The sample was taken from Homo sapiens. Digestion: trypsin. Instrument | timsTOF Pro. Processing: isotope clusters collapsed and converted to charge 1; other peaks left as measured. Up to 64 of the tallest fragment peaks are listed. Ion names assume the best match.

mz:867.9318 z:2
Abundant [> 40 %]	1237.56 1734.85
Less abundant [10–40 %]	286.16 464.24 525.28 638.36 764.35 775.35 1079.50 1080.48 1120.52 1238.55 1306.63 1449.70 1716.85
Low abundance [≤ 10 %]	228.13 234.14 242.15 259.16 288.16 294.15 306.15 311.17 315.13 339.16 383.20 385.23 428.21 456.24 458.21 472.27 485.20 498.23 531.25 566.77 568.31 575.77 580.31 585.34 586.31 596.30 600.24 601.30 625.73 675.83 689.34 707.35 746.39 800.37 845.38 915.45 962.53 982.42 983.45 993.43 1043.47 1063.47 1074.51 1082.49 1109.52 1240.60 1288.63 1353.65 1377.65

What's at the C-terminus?
R = arginine.

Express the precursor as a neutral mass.
1733.849 Da, where the mass equals 2 times (m/z − 1.00728).

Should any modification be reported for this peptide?
No modifications to list.

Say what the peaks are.
286.16 -> b2, 385.23 -> b3, 531.25 -> y9-H2O²⁺, 566.77 -> y10-H2O²⁺, 575.77 -> y10²⁺, 580.31 -> b11-H2O²⁺, 585.34 -> b5, 638.36 -> b6-H2O, 675.83 -> y12²⁺, 845.38 -> y7, 982.42 -> y8, 1079.50 -> y9, 1237.56 -> y11, 1449.70 -> y13

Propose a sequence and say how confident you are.
1) VWVISAPHASEGYYR [very strong]

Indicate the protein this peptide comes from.
Coiled-coil domain-containing protein 80 (CCDC80, Q76M96), residues 151 to 165.

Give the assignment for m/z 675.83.
The ion y12²⁺ gives the peak at m/z 675.83; it corresponds to the last 12 residues (ISAPHASEGYYR), charge 2+.